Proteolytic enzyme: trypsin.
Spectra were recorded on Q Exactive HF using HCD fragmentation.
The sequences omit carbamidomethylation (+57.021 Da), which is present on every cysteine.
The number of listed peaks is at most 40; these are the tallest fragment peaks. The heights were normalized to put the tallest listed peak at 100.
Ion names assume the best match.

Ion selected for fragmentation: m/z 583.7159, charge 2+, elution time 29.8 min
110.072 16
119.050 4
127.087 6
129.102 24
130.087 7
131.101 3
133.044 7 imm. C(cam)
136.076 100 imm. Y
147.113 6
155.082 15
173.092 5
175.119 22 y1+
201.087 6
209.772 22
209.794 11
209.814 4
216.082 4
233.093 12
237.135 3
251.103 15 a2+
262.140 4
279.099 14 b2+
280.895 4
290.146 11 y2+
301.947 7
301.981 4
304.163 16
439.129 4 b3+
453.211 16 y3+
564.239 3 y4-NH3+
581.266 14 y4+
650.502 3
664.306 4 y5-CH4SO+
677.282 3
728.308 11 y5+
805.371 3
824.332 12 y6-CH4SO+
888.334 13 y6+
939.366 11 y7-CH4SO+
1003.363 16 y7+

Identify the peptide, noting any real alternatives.
1) YDCM[+15.9949]QYDR 0.99

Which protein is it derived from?
Probable starch synthase 4, chloroplastic/amyloplastic (SS4, Q0WVX5), residues 585 to 592; number of other genes with the same peptide: 2.

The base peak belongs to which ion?
That's imm. Y at m/z 136.076, in other words the immonium ion of tyrosine.

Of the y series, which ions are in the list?
y1, y2, y3, y4, y5, y6 and y7.